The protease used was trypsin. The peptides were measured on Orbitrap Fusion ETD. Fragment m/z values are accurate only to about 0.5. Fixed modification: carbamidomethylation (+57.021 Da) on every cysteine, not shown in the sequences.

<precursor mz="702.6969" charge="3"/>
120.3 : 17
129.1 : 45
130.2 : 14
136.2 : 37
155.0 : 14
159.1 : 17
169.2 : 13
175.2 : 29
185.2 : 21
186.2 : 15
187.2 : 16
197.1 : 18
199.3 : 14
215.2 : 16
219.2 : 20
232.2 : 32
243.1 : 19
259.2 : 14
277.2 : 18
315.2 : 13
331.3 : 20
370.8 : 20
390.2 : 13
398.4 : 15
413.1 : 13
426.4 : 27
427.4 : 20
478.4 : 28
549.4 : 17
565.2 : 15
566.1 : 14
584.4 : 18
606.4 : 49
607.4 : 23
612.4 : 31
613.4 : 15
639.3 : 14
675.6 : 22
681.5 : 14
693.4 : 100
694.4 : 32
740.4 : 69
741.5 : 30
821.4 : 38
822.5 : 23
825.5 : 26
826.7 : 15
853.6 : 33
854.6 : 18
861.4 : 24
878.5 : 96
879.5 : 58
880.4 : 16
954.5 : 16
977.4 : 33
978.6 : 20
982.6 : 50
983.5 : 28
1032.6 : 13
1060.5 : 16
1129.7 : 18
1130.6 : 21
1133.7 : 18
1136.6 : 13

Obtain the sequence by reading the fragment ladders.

Converting the precursor at m/z 702.6969 (3+) to neutral mass gives 2105.069 Da.

y ladder, read from the C-terminal end, beginning with water plus a proton (19.018):
y1 175.2: +156.2 = R
y2 232.2: +57.0 = G
y3 331.3: +99.1 = V
y4 478.4: +147.1 = F
y5 549.4: +71.0 = A
y6 606.4: +57.0 = G
y7 693.4: +87.0 = S
y8 821.4: +128.0 = K/Q
y9 878.5: +57.1 = G
y10 977.4: +98.9 = V
Subtracting the last y ion from MH+: 1128.7 = a gap (residues unknown)

b ions, from the N-terminus, starting at a proton (1.007):
b? 426.4: +425.4 = a gap (residues unknown)
b? 612.4: +186.0 = a gap, perhaps W, or A + D, or E + G, or S + V
b? 740.4: +128.0 = K/Q
b? 853.6: +113.2 = L/I
b? 982.6: +129.0 = E
b? 1129.7: +147.1 = maybe F, or M(+15.99)

So far the sequence reads (425.4 Da)(186.0 Da)(K/Q)LE(147.1 Da)VG(K/Q)SGAFVGR, with masses in place of the unread parts. Any L could be I.

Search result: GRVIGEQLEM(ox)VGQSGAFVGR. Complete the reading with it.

Gap 425.4 -> GRVI (425.275)
Gap 186.0 -> GE (186.064)
Gap 147.1 -> M(ox) (147.035)
Calculated mass 2105.069 Da; observed 2105.069 Da.

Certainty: almost certain
Peak assignments:
175.2 → y1
197.1 → b2-NH3
232.2 → y2
331.3 → y3
370.8 → b7²⁺
426.4 → b4
478.4 → y4
549.4 → y5
565.2 → b10²⁺
584.4 → a6
606.4 → y6
607.4 → y6 isotope
612.4 → b6
613.4 → b6 isotope
693.4 → y7
694.4 → y7 isotope
740.4 → b7
741.5 → b7 isotope
821.4 → y8
822.5 → y8 isotope
825.5 → a8
853.6 → b8
854.6 → b8 isotope
861.4 → y9-NH3
878.5 → y9
879.5 → y9 isotope
954.5 → a9
977.4 → y10
978.6 → y10 isotope
982.6 → b9
983.5 → b9 isotope
1129.7 → b10